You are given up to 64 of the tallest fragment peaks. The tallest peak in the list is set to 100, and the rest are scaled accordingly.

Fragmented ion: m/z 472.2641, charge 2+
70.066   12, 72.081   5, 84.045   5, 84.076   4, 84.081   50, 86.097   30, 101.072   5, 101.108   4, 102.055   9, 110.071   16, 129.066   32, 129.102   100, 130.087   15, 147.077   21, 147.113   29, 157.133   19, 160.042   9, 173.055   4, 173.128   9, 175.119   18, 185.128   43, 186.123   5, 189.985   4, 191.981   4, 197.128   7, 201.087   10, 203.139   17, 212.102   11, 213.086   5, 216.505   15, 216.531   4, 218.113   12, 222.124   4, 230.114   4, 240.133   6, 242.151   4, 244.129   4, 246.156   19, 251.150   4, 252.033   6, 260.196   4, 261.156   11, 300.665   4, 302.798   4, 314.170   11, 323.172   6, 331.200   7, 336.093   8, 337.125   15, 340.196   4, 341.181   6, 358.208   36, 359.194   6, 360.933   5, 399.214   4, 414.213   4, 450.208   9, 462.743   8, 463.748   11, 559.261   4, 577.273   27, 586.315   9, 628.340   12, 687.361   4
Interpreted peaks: 147.113 (y1), 261.156 (y2), 687.361 (y6), 358.208 (b3), 586.315 (b5), 399.214 (b7^2), 129.102 (y1-H2O), 130.087 (y1-NH3), 244.129 (y2-NH3), 240.133 (b2-NH3), 340.196 (b3-H2O), 341.181 (b3-NH3), 101.108 (a1), 463.748 (precursor-NH3^2), 70.066 (immonium P), 84.045 (immonium Q-NH3), 84.081 (immonium K-NH3), 86.097 (immonium L/I), 101.072 (immonium Q)
First choice: KQTDIPNK, probability 0.99
Theoretical neutral mass: 942.5134 Da
Bonds covered: 5 of 7
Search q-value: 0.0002
From protein: E3 ubiquitin-protein ligase NEDD4 (Nedd4, P46935)
Protein's organism: Mus musculus
Stretches of unproven order: K1-Q2, D4-I5

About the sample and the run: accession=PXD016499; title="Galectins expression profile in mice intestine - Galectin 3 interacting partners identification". In terms of species, the sample is from Mus musculus. Sample details: strain: C57BL/6; material: jejunum enterocytes. The proteins underwent trypsin digestion. Which fragmentation method? HCD.